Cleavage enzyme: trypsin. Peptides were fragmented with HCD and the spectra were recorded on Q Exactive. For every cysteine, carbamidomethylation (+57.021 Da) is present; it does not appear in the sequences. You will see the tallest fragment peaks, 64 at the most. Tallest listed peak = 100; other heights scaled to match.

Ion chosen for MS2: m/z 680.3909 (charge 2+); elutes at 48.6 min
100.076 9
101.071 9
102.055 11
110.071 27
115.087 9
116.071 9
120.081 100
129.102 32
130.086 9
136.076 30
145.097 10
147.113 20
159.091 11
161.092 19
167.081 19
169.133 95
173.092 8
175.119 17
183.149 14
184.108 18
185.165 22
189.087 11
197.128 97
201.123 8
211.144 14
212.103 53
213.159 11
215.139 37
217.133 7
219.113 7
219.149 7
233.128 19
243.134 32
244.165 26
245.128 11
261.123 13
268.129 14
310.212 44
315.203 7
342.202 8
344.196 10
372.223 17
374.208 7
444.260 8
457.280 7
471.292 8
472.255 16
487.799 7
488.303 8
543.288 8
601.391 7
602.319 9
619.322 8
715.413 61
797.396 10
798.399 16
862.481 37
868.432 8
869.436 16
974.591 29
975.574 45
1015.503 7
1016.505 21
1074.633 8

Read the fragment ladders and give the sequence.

The precursor's neutral mass is 1358.767 Da, given m/z 680.3909 and charge 2+.

From the C-terminus, the y series, with water plus one proton (19.018) as its origin:
y1 147.113: +128.095 = K
y2 244.165: +97.052 = P
y3 315.203: +71.038 = A
y4 372.223: +57.020 = G
y5 471.292: +99.069 = V
y7 715.413: +244.121 = perhaps F + P, or L/I + M (order unknown)
y8 862.481: +147.068 = F
y9 975.574: +113.093 = L/I
y10 1074.633: +99.059 = V
Gap from the last y ion to MH+: 285.14 = perhaps E + R, or V + W (order unknown)

So far the sequence reads [285.14]VLF[244.121]VGAPK, with masses in place of the unread parts. Leu and Ile weigh the same, so both are written L.

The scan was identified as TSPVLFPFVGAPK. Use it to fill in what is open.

285.14 = TSP (calculated 285.132)
244.121 = PF (calculated 244.121)
The peptide's calculated mass is 1358.760 Da.

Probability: 99%
Fragment assignments: 147.113: y1; 244.165: y2; 315.203: y3; 372.223: y4; 471.292: y5; 715.413: y7; 862.481: y8; 975.574: y9; 1074.633: y10; 189.087: b2; 129.102: y1-18; 130.086: y1-17; 268.129: b3-18; 161.092: a2; 310.212: internal PVL; 344.196: internal PFV; 457.280: internal PVLF; 472.255: internal PFVGA; 120.081: imm(F)
Probably mixed in: ELVFAGMLYASR [z=2] - 175.119: y1; 243.134: b2; 342.202: b3; 797.396: y7; 868.432: y8; 1015.503: y9